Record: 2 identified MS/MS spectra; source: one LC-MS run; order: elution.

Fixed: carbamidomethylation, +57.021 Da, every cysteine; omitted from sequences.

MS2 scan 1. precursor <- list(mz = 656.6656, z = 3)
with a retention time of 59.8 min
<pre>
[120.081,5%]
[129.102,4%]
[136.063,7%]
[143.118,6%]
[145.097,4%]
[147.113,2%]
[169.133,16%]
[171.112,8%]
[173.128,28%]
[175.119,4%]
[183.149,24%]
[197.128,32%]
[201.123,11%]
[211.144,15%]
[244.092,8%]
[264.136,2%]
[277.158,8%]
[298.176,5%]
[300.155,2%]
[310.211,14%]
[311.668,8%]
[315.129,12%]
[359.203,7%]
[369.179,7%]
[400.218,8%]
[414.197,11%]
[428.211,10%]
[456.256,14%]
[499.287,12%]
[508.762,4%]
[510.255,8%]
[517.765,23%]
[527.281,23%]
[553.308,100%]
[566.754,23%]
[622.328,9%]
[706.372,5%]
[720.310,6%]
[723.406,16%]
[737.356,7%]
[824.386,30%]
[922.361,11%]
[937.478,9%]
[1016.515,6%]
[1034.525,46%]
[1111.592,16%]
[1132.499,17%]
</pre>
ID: VAENIPVIPLSDS[Phospho]PPPSR
P(correct): 99%
Modifications: phosphorylation on S13
Precursor mass error: -0.8 ppm
Bonds covered: 12 of 17
Protein's organism: Homo sapiens
Order taken from the database: V1-A2, P6-V7, P9-L10, S11-D12, P16-S17
Interpreted peaks:
<pre>
[120.081,5%] <none>
[129.102,4%] <none>
[136.063,7%] <none>
[143.118,6%] <a2>
[145.097,4%] <none>
[147.113,2%] <none>
[169.133,16%] <internal PV-28>
[171.112,8%] <b2>
[173.128,28%] <internal LS-28>
[175.119,4%] <y1>
[183.149,24%] <internal IP-28>
[197.128,32%] <internal PV>
[201.123,11%] <internal LS>
[211.144,15%] <internal IP>
[244.092,8%] <internal EN>
[264.136,2%] <none>
[277.158,8%] <y5^2>
[298.176,5%] <internal PLS>
[300.155,2%] <b3>
[310.211,14%] <internal IPV>
[311.668,8%] <y6-98^2>
[315.129,12%] <internal AEN>
[359.203,7%] <y3>
[369.179,7%] <y7-98^2>
[400.218,8%] <none>
[414.197,11%] <b4>
[428.211,10%] <internal AENI>
[456.256,14%] <y4>
[499.287,12%] <a5>
[508.762,4%] <none>
[510.255,8%] <b5-17>
[517.765,23%] <y10-98^2>
[527.281,23%] <b5>
[553.308,100%] <y5>
[566.754,23%] <y10^2>
[622.328,9%] <y6-98>
[706.372,5%] <b7-17>
[720.310,6%] <y6>
[723.406,16%] <b7>
[737.356,7%] <y7-98>
[824.386,30%] <y8-98>
[922.361,11%] <y8>
[937.478,9%] <y9-98>
[1016.515,6%] <none>
[1034.525,46%] <y10-98>
[1111.592,16%] <none>
[1132.499,17%] <y10>
</pre>

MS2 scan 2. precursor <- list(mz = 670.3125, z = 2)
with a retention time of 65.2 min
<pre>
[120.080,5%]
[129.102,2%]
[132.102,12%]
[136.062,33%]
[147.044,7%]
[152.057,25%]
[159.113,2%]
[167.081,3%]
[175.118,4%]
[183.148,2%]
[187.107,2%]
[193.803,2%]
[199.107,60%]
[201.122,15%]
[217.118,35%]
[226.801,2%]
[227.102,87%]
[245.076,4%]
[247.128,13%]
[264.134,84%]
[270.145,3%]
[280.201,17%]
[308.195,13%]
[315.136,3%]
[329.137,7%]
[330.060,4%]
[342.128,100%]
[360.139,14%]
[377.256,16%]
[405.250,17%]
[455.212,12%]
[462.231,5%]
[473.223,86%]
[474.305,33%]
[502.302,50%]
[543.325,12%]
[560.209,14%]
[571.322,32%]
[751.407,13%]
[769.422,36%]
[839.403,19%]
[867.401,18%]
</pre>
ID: TPS[Phospho]PPPPIPEDI
P(correct): 85%
Modifications: phosphorylation on S3
Precursor mass error: -0.3 ppm
Bonds covered: 5 of 11
Protein's organism: Homo sapiens
Order taken from the database: T1-P2, S3-P5, P6-I8, P9-E10
Interpreted peaks:
<pre>
[120.080,5%] <none>
[129.102,2%] <none>
[132.102,12%] <y1>
[136.062,33%] <none>
[147.044,7%] <none>
[152.057,25%] <none>
[159.113,2%] <none>
[167.081,3%] <none>
[175.118,4%] <none>
[183.148,2%] <none>
[187.107,2%] <none>
[193.803,2%] <none>
[199.107,60%] <b2>
[201.122,15%] <none>
[217.118,35%] <none>
[226.801,2%] <none>
[227.102,87%] <none>
[245.076,4%] <none>
[247.128,13%] <y2>
[264.134,84%] <none>
[270.145,3%] <none>
[280.201,17%] <none>
[308.195,13%] <internal PPI>
[315.136,3%] <none>
[329.137,7%] <none>
[330.060,4%] <none>
[342.128,100%] <internal PED>
[360.139,14%] <none>
[377.256,16%] <none>
[405.250,17%] <internal PPPI>
[455.212,12%] <y4-18>
[462.231,5%] <b5-98>
[473.223,86%] <y4>
[474.305,33%] <none>
[502.302,50%] <internal PPPPI>
[543.325,12%] <none>
[560.209,14%] <b5>
[571.322,32%] <none>
[751.407,13%] <none>
[769.422,36%] <b8-98>
[839.403,19%] <a8>
[867.401,18%] <b8>
</pre>

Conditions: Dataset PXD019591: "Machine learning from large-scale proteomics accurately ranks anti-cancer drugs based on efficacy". The sample derives from Homo sapiens. Recorded for this sample: material: cancer cell line. Digestion: trypsin. MS/MS acquired on Q Exactive Plus.